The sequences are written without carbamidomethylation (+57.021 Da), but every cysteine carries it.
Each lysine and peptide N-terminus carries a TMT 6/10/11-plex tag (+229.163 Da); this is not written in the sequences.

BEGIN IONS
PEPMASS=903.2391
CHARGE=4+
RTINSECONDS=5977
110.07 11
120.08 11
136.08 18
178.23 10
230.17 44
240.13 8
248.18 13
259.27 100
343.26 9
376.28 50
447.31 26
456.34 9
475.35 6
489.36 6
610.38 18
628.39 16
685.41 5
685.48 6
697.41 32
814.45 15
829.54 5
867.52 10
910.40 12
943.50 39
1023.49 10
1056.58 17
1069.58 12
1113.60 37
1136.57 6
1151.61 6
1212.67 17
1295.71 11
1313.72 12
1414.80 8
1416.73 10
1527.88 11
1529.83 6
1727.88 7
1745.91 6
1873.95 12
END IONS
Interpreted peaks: y1 at 376.28, y2 at 447.31, y3 at 610.38, y4 at 697.41, y6 at 867.52, y8 at 1069.58, b1 at 343.26, b2 at 456.34, b11-NH3 at 1295.71, internal PAA at 240.13, imm Y at 136.08, tag ion at 230.17
Best hit: LLGNGEELGVTITYQVQPAASGISDGLSYAK
Match probability: 0.90
Modifications: only the fixed ones | Formula: C155[13C]8H263N37[15N]2O52 | Monoisotopic mass: 3608.9343 Da | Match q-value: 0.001 | Order taken from the database: G3-I23, S24-D25, G26-L27

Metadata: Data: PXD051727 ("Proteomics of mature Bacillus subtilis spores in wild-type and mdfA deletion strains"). The analysed material came from Bacillus subtilis PY79. Conditions of this sample: strain: PY79; material: mature spores; extract: high pH reversed-phase peptide fraction; fraction: 4. Cleaved with trypsin. The mass spectrometer used for acquisition was Orbitrap Fusion.